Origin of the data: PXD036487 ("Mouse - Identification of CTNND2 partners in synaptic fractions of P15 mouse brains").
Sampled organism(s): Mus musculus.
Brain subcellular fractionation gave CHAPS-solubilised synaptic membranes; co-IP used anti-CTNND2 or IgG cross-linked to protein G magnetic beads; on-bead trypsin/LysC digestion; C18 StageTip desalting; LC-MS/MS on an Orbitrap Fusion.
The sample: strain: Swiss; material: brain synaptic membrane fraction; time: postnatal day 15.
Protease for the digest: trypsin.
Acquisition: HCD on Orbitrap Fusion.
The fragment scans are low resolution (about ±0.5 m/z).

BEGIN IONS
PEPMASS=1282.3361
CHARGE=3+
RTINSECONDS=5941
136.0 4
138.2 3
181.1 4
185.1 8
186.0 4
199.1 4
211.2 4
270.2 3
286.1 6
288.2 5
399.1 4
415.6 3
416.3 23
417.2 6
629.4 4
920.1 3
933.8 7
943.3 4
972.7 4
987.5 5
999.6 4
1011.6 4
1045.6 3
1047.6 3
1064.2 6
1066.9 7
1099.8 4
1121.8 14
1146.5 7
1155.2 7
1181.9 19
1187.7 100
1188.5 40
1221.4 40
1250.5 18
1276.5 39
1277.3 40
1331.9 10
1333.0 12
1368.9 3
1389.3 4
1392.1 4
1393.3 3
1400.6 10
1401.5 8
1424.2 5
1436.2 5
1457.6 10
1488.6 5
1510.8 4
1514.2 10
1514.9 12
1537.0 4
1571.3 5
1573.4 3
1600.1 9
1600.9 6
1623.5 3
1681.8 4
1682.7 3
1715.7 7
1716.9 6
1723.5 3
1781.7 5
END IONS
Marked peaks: 416.3 (y3 +LRK); 1146.5 (y21++); 1331.9 (y25++); 1400.6 (y26++ +H); 1457.6 (y27++ +N); 1514.2 (y28++ +L); 1571.3 (y29++ +D); 1600.1 (y30++ +G); 1187.7 (y33+++ +PTY); 1221.4 (y34+++ +T); 185.1 (b2 +LA); 1510.8 (y13-NH3); 629.4 (b6-H2O); 1181.9 (y22++ or b34+++); 1276.5 (prec-H2O+++); 136.0 (immonium Y); 417.2 (y3 isotope)
Best match: LATPTYGDLNHLVSATMSGVTTSLRFPGQLNADLRK (90%)
Chemical formula: C168H274N48O53S
Monoisotopic mass: 3843.9942 Da
Error: -2.0 ppm
Cleavages seen: 10 of 35
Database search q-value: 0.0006
Protein match: Tubulin beta-3 chain (Tubb3, Q9ERD7)
Location: 217-252
Order not shown by the fragments: L1-A2, P4-Y6, L12-A15, T16-D33, L34-K36